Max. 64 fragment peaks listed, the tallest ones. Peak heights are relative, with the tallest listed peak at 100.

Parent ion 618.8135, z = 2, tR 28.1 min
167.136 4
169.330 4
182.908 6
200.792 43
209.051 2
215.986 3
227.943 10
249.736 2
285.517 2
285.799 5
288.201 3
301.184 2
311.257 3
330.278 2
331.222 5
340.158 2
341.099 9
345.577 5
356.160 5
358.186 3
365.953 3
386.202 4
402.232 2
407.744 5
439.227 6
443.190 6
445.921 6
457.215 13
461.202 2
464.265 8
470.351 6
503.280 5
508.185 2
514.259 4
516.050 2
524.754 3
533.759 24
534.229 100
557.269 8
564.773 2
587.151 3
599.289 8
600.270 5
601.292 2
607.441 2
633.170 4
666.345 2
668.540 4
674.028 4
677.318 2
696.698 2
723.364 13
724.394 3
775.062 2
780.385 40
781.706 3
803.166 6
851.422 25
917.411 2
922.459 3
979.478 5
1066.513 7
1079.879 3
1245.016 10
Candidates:
1) AVSGAAGGYTTGPK: high
Modified residues: none; Elemental formula: C53H85N15O19; Precursor error: -1.8 ppm; Explained intensity: 29%; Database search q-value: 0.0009; Protein match: Aminotransferase class I/classII large domain-containing protein (A0A8R2DNV7); Species: Bombyx mori; Order taken from the database: A1-V2, G12-K14
Peak annotations: 301.184: y3 | 386.202: b5 | 402.232: y4 | 439.227: b6-18 | 503.280: y5 | 514.259: b7 | 524.754: y12-18^2+ | 533.759: y12^2+ | 666.345: y6 | 723.364: y7 | 780.385: y8 | 851.422: y9 | 922.459: y10 | 979.478: y11 | 1066.513: y12

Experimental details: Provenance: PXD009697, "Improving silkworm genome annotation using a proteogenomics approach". The sample originates from Bombyx mori. Proteogenomic reannotation of the silkworm genome using about 9.8 million mass spectra pooled from earlier proteomics analyses of many silkworm tissues (silk glands, gonads, head, brain, endocrine glands, hemolymph, fat body, embryo) of domestic silkworm and posterior silk gland of wild silkworm. Spectra were searched to find new genes, splice variants and corrected gene models. Enzyme used for proteolysis: trypsin. Spectra were acquired on LTQ Orbitrap.